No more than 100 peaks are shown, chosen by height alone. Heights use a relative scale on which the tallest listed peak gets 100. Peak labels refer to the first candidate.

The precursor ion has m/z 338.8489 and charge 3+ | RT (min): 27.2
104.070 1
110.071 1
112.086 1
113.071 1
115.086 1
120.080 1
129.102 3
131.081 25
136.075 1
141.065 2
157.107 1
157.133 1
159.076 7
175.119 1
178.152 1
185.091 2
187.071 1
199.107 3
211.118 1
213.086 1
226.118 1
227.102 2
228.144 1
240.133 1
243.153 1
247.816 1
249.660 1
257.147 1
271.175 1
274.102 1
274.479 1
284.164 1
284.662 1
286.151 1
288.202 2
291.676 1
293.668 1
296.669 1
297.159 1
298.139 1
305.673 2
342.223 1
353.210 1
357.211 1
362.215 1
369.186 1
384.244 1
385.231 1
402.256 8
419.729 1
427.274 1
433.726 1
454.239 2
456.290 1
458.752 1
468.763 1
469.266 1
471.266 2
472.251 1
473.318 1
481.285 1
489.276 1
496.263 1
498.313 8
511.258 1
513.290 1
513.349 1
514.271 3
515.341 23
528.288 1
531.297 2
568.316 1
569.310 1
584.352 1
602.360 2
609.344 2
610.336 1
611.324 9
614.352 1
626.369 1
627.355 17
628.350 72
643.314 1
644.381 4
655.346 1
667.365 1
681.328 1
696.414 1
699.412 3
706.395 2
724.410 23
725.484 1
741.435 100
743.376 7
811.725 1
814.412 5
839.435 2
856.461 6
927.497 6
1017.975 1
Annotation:
- 288.202: y_2
- 515.341: y_4
- 644.381: y_5
- 741.435: y_6
- 247.816: y_6(3+)
- 856.461: y_7
- 927.497: y_8
- 159.076: b_2
- 274.102: b_3
- 271.175: y_2-17
- 427.274: y_3-17
- 498.313: y_4-17
- 249.660: y_4-17(2+)
- 626.369: y_5-18
- 627.355: y_5-17
- 724.410: y_6-17
- 362.215: y_6-18(2+)
- 839.435: y_7-17
- 419.729: y_7-18(2+)
- 141.065: b_2-18
- 131.081: a_2
- 185.091: internal DP-28
- 187.071: internal AD
- 199.107: internal PE-28
- 213.086: internal DP
- 227.102: internal PE
- 228.144: internal AR
- 298.139: internal PEA
- 384.244: internal ARR
- 454.239: internal PEAR
- 513.290: internal EARR
- 610.336: internal PEARR
- 112.086: imm R-17
What it could be:
#1 SADPEARRL: 99%
PTMs: none
Molecular formula: C41H71N15O15
Mass error: -0.5 ppm
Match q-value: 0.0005
Source protein: Zinc finger protein 592 (ZNF592, Q92610)
Protein positions: 1227-1235
Precursor neutral mass: 1013.525 Da
Residues the ladder does not order: A6-R7, R8-L9

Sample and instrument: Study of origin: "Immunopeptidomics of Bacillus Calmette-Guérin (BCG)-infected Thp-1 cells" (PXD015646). Experimental condition: organism: Homo sapiens infected with Mycobacterium bovis BCG; strain: THP-1; material: macrophage-like cells (PMA-differentiated); treatment: infection with BCG-GFP; extract: HLA class I-bound peptides (W6/32 immunoprecipitation); fraction: pooled odd HPLC fractions. The peptides were analyzed without enzymatic digestion. What were the spectra measured on? Orbitrap Fusion Lumos.